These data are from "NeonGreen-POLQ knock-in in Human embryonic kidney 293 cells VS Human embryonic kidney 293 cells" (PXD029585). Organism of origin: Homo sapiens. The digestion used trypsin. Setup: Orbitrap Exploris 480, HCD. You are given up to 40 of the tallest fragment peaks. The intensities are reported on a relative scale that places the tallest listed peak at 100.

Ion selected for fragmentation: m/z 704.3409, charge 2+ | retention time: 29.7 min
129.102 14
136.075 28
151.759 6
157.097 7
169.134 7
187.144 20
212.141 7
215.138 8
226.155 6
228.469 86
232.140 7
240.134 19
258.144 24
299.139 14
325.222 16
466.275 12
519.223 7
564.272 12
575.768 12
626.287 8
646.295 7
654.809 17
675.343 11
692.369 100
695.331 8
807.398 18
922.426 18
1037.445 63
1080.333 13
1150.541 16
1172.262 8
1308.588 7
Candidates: {"VGTIDDDPEYRK": "99%"}
PTMs: none
Molecular formula: C60H94N16O23
Monoisotopic mass: 1406.6678 Da
Precursor error: -0.4 ppm
Explained intensity: 70%
Bonds covered: 8 of 11
Protein's organism: Homo sapiens
Observed mass: 1406.667 Da
Stretches of unproven order: P8-E9, Y10-K12
What each peak is:
129.102  a2
136.075  imm(Y)
157.097  b2
187.144  internal TI-CO
215.138  internal TI
240.134  b3-H2O
258.144  b3
466.275  y3
519.223  y8++
575.768  y9++
626.287  y10++
646.295  y11-NH3++
654.809  y11++
675.343  y5-NH3
692.369  y5
695.331  p-H2O++
807.398  y6
922.426  y7
1037.445  y8
1150.541  y9
1308.588  y11